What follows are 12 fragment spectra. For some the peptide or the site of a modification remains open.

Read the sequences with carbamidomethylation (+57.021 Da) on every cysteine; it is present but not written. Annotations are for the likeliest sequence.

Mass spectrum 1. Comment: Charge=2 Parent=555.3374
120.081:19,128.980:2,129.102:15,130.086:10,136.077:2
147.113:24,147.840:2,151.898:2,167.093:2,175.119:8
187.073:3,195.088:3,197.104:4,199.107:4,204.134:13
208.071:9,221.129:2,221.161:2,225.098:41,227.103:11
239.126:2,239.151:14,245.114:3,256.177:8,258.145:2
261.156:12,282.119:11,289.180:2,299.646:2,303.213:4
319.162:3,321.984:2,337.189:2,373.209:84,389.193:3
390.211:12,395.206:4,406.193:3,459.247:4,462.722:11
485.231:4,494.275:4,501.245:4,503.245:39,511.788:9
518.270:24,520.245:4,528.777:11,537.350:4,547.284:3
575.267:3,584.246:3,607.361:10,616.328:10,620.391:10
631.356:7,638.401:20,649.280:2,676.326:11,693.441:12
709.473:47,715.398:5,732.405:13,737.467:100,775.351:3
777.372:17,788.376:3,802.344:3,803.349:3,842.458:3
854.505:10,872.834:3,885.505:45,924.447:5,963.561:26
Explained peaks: {"y1 +K": 147.113, "y3 +PE": 373.209, "y8": 854.505, "b2 +VR": 256.177, "b5 +PAI": 537.350, "b6 +T": 638.401, "b7 +V": 737.467, "b9 +PE": 963.561, "y1-H2O": 129.102, "y1-NH3": 130.086, "y2-H2O": 258.145, "b2-NH3": 239.151, "b6-H2O": 620.391, "a7": 709.473}
First choice: VRPAITVPEK
Posterior probability: 0.75

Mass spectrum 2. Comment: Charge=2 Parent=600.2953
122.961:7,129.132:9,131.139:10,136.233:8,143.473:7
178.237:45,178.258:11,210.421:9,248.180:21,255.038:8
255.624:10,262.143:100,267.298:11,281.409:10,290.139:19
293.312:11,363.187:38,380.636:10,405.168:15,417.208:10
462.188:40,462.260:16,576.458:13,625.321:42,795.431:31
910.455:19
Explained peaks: {"y4": 462.188, "b5": 625.321, "b8 +LDG": 910.455}
First choice: DKMHLLDGDR
Posterior probability: 0.25

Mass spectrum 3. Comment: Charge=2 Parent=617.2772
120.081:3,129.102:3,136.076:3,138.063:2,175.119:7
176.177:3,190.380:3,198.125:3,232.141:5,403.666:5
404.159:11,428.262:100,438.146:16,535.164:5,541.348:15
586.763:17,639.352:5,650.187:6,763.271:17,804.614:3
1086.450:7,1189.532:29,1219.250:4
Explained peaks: nothing assigned
First choice: unassigned

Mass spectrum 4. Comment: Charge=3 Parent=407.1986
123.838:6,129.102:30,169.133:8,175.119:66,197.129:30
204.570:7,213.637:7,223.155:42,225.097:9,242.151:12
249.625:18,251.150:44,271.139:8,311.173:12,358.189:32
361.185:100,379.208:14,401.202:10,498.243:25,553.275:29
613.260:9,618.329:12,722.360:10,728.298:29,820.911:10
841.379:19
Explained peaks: nothing assigned
First choice: unassigned

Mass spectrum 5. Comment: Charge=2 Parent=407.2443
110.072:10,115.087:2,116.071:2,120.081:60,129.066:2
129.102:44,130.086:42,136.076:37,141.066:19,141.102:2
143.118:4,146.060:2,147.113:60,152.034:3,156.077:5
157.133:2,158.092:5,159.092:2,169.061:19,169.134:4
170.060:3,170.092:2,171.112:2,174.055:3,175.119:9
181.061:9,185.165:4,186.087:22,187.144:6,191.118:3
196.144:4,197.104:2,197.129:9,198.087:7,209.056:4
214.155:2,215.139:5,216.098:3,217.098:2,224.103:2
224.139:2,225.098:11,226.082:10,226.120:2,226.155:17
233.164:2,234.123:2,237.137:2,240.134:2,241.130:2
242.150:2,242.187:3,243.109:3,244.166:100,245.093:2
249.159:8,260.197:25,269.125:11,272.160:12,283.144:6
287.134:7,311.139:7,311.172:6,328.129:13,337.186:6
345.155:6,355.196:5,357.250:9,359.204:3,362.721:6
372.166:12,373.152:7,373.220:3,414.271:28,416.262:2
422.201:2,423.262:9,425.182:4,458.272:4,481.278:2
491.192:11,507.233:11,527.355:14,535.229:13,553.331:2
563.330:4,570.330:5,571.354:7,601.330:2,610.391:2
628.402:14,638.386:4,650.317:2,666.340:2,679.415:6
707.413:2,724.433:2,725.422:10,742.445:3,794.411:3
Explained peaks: {"y1 +K": 147.113, "y2 +P": 244.166, "y3 +L": 357.250, "y4 +G": 414.271, "y5 +L": 527.355, "y6 +T": 628.402, "y7 +N": 742.445, "b2 +AN": 186.087, "b3 +T": 287.134, "b6 +LGL": 570.330, "y1-H2O": 129.102, "y1-NH3": 130.086, "y2-H2O": 226.155, "y6-H2O": 610.391, "y7-H2O": 724.433, "y7-NH3": 725.422, "y7-H2O²⁺": 362.721, "b2-NH3": 169.061, "b3-H2O": 269.125, "a2": 158.092, "int. TLG": 272.160}
First choice: ANTLGLPK
Posterior probability: 0.98
Mods: none; Mass error: -1.9 ppm; Explained intensity: 48%

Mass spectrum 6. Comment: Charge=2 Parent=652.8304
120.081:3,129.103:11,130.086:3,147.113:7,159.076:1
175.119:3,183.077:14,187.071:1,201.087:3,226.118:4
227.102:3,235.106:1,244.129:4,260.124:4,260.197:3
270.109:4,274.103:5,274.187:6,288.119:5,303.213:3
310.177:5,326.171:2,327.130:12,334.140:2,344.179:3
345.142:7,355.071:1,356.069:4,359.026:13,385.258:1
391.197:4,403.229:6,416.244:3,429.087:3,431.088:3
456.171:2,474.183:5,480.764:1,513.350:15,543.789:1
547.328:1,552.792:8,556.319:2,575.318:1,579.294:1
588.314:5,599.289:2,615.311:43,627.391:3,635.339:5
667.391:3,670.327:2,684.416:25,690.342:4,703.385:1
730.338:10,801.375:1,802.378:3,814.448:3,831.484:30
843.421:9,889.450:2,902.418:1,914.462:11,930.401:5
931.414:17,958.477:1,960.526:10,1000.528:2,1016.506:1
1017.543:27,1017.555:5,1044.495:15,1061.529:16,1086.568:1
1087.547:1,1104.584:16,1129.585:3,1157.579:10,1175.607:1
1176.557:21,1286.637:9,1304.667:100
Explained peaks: nothing assigned
First choice: no confident match

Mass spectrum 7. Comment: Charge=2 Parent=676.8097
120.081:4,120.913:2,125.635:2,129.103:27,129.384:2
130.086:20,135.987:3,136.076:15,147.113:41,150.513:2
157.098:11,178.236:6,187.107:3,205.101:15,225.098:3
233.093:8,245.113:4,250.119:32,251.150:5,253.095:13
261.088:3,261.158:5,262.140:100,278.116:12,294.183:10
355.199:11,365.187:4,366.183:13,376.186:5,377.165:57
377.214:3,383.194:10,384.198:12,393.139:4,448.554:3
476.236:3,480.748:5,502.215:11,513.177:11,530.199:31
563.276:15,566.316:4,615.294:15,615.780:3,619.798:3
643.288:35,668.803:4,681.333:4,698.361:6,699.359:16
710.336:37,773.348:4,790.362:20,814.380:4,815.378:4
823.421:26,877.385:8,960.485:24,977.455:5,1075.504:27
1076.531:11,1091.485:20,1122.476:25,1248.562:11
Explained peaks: nothing assigned
First choice: no confident match

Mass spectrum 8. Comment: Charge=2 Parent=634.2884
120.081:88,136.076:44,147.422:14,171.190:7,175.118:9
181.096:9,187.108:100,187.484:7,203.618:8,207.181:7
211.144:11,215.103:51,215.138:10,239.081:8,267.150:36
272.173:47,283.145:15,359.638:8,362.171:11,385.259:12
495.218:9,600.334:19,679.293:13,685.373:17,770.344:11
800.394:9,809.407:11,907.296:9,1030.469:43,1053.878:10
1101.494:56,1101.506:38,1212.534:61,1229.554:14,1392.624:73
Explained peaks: nothing assigned
First choice: unknown

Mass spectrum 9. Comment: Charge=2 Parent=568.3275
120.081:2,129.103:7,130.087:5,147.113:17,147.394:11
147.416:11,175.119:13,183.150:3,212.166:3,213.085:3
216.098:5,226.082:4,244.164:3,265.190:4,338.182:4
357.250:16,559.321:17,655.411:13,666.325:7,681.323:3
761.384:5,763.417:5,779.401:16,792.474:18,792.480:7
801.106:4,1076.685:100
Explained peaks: {"y1 +K": 147.113, "y3 +PL": 357.250, "y6 +ANI": 655.411, "y7 +H": 792.474, "b6": 666.325, "b7 +I": 779.401, "y1-H2O": 129.103, "y1-NH3": 130.087, "b2-H2O": 213.085, "b7-H2O": 761.384, "parent-H2O²⁺": 559.321}
First choice: ETLHANIPLK
Posterior probability: 0.95
Mods: none; Mass error: +0.7 ppm; Explained intensity: 40%

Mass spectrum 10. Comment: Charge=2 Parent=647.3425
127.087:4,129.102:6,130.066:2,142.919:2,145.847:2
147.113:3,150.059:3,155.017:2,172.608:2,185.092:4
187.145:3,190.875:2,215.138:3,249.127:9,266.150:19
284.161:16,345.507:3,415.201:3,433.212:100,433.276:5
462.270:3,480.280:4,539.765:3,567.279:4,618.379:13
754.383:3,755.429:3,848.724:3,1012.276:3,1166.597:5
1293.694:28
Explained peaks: nothing assigned
First choice: unassigned

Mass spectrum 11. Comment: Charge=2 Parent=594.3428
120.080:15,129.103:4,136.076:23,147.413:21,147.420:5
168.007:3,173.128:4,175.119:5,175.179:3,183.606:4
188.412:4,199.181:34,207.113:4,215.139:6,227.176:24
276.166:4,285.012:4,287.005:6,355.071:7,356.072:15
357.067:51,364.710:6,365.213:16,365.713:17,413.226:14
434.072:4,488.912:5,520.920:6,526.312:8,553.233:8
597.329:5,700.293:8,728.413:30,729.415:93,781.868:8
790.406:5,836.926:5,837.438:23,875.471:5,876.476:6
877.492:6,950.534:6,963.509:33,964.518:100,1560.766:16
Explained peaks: nothing assigned
First choice: no reliable match

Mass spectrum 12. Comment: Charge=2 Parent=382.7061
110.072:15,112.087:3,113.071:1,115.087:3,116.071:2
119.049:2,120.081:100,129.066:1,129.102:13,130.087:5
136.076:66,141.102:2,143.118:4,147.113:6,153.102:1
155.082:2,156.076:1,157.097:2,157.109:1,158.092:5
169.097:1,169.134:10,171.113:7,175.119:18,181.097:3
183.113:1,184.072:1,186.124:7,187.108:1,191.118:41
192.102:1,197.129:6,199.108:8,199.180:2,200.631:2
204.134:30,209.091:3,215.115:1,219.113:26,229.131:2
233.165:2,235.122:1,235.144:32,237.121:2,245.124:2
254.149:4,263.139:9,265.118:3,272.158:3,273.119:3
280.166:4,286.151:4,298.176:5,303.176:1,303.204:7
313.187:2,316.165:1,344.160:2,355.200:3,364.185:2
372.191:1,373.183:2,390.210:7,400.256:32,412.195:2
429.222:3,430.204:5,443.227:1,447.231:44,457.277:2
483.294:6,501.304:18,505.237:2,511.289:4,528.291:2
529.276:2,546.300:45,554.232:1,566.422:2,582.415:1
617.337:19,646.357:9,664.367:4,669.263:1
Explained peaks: {"y1 +R": 175.119, "y3 +GA": 303.176, "y4 +S": 390.210, "y5 +G": 447.231, "y6 +V": 546.300, "y7 +A": 617.337, "b2 +FA": 219.113, "y1-H2O": 157.109, "y1-NH3": 158.092, "y2-NH3": 229.131, "y3-NH3": 286.151, "y4-NH3": 373.183, "y5-H2O": 429.222, "y5-NH3": 430.204, "y5-H2O²⁺": 215.115, "y6-H2O": 528.291, "y6-NH3": 529.276, "a2": 191.118, "int. GA": 129.066, "int. VG-CO": 129.102, "int. AV-CO": 143.118, "int. VG": 157.097, "int. AV": 171.113, "int. GSGA": 273.119, "Imm-R-NH3": 112.087, "Imm-F": 120.081}
First choice: FAVGSGAR
Posterior probability: 0.95
Mods: none; Mass error: -0.1 ppm; Explained intensity: 51%

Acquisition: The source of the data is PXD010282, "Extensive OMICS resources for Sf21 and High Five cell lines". Species listed for the study: Spodoptera frugiperda and Trichoplusia ni. The peptides result from digestion with trypsin. The peak lists were processed by MaxQuant, which moves fragments of known charge to their 1+ m/z.